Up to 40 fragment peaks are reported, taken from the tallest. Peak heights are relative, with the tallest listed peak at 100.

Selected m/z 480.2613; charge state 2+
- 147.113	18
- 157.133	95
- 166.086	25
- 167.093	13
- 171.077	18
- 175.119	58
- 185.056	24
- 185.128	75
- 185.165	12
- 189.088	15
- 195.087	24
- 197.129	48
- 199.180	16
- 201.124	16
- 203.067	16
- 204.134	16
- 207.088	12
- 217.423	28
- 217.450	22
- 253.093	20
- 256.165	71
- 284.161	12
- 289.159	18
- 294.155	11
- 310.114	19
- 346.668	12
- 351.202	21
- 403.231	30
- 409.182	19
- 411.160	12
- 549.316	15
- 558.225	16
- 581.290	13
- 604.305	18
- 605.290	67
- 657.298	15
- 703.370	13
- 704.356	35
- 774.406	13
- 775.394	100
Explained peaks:
mz,ion
175.119,y1
403.231,y3
605.290,y5
704.356,y6
775.394,y7
185.128,b2
256.165,b3
157.133,a2
185.056,internal-SD-H2O
203.067,internal-SD
Top hit: ALAVSDLN[Deamidated]R
Probability correct: 0.95
Lower-ranked matches: none
Mods: deamidation on N8
Elemental formula: C40H70N12O15
Theoretical neutral mass: 958.5084 Da
Precursor mass error: -0.3 ppm
Bond coverage: 5 of 8
From protein: Pyruvate carboxylase, mitochondrial (PC, P11498)
Position in protein: 1062-1070
Species: Homo sapiens
Stretches of unproven order: A1-L2, S5-D6, L7-N8

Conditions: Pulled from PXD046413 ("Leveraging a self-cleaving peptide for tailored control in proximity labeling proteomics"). Organism of origin: Homo sapiens. Conditions of this sample: material: cells; extract: streptavidin pull-down of biotinylated proteins. The sample was digested using trypsin. Instrument of acquisition: Q Exactive HF. Charge deconvolution was applied to those fragments whose charge was readable.